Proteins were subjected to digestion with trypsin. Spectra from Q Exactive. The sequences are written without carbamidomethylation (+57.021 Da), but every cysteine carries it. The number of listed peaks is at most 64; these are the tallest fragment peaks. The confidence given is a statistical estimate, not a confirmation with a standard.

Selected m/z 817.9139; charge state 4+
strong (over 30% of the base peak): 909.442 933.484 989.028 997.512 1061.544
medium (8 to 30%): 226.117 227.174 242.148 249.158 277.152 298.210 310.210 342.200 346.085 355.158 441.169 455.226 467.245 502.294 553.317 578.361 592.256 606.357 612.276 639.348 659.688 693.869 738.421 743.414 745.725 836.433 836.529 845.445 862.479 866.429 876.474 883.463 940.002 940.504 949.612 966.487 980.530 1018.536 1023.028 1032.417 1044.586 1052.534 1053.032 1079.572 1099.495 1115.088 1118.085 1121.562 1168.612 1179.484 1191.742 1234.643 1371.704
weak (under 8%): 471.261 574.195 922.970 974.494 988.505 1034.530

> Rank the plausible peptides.
* IYAEDPNNDFLPGAGPLLHLSTPPADQHIR (0.99)

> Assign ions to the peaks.
553.317 -> y4; 836.433 -> y7; 933.484 -> y8; 467.245 -> y8++; 1034.530 -> y9; 1121.562 -> y10; 1234.643 -> y11; 1371.704 -> y12; 876.474 -> y16++; 940.504 -> y18++; 989.028 -> y19++; 659.688 -> y19+++; 277.152 -> b2; 592.256 -> b5; 1032.417 -> b9; 1179.484 -> b10; 249.158 -> a2; 226.117 -> int(PGA); 441.169 -> int(DPNN)